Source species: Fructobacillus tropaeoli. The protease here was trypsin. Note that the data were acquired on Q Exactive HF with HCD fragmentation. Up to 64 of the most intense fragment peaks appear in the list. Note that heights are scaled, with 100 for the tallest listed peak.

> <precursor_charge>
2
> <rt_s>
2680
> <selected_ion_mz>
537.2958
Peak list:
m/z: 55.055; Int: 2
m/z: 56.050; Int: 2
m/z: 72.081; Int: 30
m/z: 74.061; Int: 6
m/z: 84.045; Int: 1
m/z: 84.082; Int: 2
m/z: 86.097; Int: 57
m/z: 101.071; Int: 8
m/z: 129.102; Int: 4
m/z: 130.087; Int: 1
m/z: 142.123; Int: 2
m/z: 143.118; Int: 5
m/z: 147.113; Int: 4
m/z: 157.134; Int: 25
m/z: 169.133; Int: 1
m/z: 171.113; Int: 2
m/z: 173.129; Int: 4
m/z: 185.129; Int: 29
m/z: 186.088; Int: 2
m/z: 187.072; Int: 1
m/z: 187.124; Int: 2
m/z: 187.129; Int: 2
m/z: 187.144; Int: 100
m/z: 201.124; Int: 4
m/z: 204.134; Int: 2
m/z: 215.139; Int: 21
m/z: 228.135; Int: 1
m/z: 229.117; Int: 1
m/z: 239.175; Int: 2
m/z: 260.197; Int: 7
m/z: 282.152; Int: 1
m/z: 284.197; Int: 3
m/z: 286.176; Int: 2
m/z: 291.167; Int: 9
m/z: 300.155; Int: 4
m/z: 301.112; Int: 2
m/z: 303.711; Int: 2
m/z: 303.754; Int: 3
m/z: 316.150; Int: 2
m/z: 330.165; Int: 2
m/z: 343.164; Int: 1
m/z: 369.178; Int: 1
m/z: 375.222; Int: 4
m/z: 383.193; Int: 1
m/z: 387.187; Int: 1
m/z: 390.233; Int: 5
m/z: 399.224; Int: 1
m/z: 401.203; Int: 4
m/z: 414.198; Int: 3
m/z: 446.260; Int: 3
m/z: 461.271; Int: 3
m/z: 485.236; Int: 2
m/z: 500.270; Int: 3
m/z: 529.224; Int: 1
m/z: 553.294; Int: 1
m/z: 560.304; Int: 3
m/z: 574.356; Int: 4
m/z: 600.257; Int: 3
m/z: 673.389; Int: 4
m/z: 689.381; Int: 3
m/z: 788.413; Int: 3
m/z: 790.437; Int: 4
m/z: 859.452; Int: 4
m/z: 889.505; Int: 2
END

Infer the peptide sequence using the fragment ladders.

The neutral mass is 1072.577 Da for the 2+ precursor at m/z 537.2958.

The y ladder begins at 19.018 (water plus a proton) and is read from the C-terminus:
y1 147.113: +128.095 = K
y2 260.197: +113.084 = L/I
y3 375.222: +115.025 = D
y4 446.260: +71.038 = A
y5 560.304: +114.044 = N
y6 673.389: +113.085 = L/I
y7 788.413: +115.024 = D
y8 859.452: +71.039 = A
Taking the last y ion from MH+ leaves 214.13 = possibly L/I + T (order not shown)

For the b series, read from the N-terminus and start from a proton (1.007):
b2 215.139: +214.132 = possibly L/I + T (order not shown)
b3 286.176: +71.037 = A
b4 401.203: +115.027 = D

From these steps alone: [214.132]ADLNADLK. Leu and Ile weigh the same, so both are written L.

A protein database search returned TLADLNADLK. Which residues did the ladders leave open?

Gap 214.132 -> TL (214.132)
The peptide's calculated mass is 1072.576 Da.

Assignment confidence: 99%
Annotation: 187.14 is a2 | 86.10 is imm L/I | 215.14 is b2 | 260.20 is y2 | 74.06 is a1 | 401.20 is b4 | 147.11 is y1 | 859.45 is y8 | 300.16 is LAD internal | 673.39 is y6 | 129.10 is y1-H2O | 375.22 is y3 | 201.12 is DL-CO internal | 414.20 is ADLN internal | 446.26 is y4 | 788.41 is y7 | 560.30 is y5 | 186.09 is NA internal | 301.11 is NAD internal | 286.18 is b3 | 84.08 is imm K-NH3 | 229.12 is DL internal | 228.14 is LN internal | 383.19 is b4-H2O | 130.09 is y1-NH3 | 343.16 is DLN internal | 187.07 is AD internal
Probably co-isolated: LAVTDLAVSGK (2+, m/z 537.31): 185.13 is b2 | 204.13 is y2 | 284.20 is b3 | 291.17 is y3 | 390.23 is y4 | 461.27 is y5 | 500.27 is b5 | 574.36 is y6 | 689.38 is y7 | 889.51 is y9